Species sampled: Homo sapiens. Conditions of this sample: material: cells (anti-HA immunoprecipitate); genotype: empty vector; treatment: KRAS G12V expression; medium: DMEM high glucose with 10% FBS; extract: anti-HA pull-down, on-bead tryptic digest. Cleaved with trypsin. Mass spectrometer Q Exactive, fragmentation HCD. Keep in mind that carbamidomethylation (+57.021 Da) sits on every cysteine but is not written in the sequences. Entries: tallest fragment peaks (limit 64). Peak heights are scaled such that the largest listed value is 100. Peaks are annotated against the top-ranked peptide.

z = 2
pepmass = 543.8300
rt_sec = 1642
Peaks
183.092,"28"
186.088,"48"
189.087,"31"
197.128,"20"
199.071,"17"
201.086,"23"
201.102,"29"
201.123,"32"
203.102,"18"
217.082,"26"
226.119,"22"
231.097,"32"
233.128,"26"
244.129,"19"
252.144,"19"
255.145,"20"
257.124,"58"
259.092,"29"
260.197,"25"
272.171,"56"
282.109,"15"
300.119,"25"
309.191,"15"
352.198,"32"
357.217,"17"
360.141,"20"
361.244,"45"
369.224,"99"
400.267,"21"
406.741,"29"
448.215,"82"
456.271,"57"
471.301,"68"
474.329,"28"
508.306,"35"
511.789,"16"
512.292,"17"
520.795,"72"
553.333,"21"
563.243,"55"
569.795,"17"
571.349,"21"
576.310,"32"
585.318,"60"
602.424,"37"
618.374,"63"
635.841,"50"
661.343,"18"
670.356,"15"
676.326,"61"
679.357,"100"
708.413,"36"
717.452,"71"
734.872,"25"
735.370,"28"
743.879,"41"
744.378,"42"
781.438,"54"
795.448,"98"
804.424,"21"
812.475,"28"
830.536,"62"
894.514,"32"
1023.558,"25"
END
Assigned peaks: y2 +LK (260.197); y3 +T (361.244); y4 +L (474.329); y5 +K (602.424); y6 +D (717.452); y7 +I (830.536); y9++ +GQ (508.306); b3 +AGQ (257.124); b4-H2O (352.198)
Best hit: AGQIDKLTLK [0.99]
Modifications: none | Calculated monoisotopic mass: 1085.6445 Da | Mass error: +0.9 ppm | Bond coverage: 7 of 9 | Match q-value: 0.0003 | Species: Homo sapiens | Observed mass: 1085.645 Da | Residues whose order the peaks leave open: G2-Q3, L9-K10